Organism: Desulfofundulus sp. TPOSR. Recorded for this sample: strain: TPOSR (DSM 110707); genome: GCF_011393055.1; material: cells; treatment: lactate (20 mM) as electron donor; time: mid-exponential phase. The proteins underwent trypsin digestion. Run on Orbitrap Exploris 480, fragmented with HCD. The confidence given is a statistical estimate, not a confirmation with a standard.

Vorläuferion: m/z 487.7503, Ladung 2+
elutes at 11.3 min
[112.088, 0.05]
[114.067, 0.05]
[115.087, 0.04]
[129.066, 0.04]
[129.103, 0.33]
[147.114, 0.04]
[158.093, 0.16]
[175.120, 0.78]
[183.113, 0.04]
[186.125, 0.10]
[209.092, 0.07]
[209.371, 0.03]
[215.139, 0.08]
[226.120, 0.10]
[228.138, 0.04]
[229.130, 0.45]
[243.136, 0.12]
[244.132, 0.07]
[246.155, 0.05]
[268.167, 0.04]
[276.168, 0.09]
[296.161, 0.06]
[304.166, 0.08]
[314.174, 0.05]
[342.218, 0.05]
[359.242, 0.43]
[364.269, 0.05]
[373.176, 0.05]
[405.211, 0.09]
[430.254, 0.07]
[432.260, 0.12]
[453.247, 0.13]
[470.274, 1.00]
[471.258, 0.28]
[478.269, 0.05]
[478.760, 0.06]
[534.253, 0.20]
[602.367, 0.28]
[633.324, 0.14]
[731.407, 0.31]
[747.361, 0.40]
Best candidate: AGVNVEETR
Probability correct: 99%
Competing matches: n/a
Mods: none | Formula: C39H67N13O16 | Calculated monoisotopic mass: 973.4829 Da | Explained intensity: 30% | Bond coverage: 7 of 8 | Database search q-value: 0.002 | Measured neutral mass: 973.486 Da | Order not fixed by the main ion series: A1-G2
Peak annotations:
* 112.088 = immonium R-NH3
* 129.066 = b2
* 158.093 = y1-NH3
* 175.120 = y1
* 228.138 = b3
* 276.168 = y2
* 405.211 = y3
* 534.253 = y4
* 633.324 = y5
* 747.361 = y6